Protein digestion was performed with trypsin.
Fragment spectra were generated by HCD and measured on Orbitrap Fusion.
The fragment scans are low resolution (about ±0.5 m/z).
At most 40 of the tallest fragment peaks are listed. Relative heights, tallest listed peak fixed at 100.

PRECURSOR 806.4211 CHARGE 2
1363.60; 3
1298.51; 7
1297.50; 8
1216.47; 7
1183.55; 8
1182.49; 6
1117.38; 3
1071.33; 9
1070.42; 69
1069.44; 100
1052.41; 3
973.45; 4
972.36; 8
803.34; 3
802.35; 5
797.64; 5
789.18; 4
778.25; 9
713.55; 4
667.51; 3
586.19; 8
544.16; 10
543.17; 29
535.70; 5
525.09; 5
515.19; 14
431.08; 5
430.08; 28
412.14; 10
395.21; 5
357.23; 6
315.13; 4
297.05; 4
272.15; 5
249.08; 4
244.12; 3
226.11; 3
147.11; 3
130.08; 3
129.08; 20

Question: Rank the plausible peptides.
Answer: {"GEKDIPGLTDNTVPR": 0.99}

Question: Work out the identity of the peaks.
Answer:
272.15  y2
297.05  b3-H2O
315.13  b3
412.14  b4-H2O
430.08  b4
431.08  b4 13C
515.19  a5
525.09  b5-H2O
535.70  y10++
543.17  b5
544.16  b5 13C
586.19  y5
713.55  y13++
778.25  y14++
802.35  y7
972.36  y9
973.45  y9 13C
1052.41  y10-NH3
1069.44  y10
1070.42  y10 13C
1182.49  y11
1297.50  y12
1298.51  y12 13C

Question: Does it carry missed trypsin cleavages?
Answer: Uncut after K3; total 1.

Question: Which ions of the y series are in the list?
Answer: y2, y5, y7, y9, y10, y11, y12, y13 and y14.

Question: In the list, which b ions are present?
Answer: b3, b4 and b5.

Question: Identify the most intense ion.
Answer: Ion y10 is the peak at m/z 1069.44: the last 10 residues (PGLTDNTVPR), charge 1+.